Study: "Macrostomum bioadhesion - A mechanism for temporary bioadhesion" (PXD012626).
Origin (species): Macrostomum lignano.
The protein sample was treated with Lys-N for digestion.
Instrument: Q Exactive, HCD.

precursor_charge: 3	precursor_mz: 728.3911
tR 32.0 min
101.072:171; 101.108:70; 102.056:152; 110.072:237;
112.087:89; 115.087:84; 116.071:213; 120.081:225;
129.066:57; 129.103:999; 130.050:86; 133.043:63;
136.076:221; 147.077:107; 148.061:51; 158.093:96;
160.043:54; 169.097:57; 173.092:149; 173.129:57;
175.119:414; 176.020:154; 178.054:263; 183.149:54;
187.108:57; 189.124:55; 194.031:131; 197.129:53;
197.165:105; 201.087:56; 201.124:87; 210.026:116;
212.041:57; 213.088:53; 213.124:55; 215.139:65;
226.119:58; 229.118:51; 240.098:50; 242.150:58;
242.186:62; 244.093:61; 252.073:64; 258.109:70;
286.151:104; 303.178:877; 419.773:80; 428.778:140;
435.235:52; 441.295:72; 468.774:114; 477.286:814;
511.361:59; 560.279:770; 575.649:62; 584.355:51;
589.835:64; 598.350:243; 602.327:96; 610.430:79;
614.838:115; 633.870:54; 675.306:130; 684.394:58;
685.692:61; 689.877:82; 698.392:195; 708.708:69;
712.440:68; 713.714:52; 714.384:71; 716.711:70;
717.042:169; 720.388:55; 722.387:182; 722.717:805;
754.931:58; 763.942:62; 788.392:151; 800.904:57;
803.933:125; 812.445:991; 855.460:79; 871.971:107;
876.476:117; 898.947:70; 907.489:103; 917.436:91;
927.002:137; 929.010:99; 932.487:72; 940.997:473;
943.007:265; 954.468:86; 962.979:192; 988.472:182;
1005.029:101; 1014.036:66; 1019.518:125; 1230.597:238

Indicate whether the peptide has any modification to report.
No, none to report.

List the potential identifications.
KLQGRVRDLEAELDQEQR (0.99)

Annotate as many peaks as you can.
{"b14^2": 812.445, "y2": 303.178, "b8^2": 477.286, "parent-17^3": 722.717, "y4": 560.279, "b16^2": 940.997, "y1": 175.119, "b10^2": 598.350, "y10": 1230.597, "b12^2": 698.392, "y16-17^2": 962.979, "y8": 988.472, "parent-18^3": 722.387, "imm Q": 101.072, "imm E": 102.056, "y6": 788.392, "int. EA-28": 173.092, "y5": 675.306, "y17-17^2": 1019.518, "b14-17^2": 803.933, "b15^2": 876.476, "b8-17^2": 468.774, "y2-17": 286.151, "b17^2": 1005.029, "y1-17": 158.093, "y7": 917.436, "imm R-17": 112.087, "int. DL-28": 201.124, "b12-17^2": 689.877, "b7^2": 419.773, "b16-17^2": 932.487, "y15-17^2": 898.947, "int. QE": 258.109, "a1": 101.108, "b10-17^2": 589.835, "b2": 242.186, "int. DQ": 244.093, "y17^3": 685.692, "int. LQ": 242.150, "b13^2": 754.931, "y13^2": 800.904, "int. EA": 201.087, "b11^2": 633.870, "int. DL": 229.118, "int. QE-18": 240.098}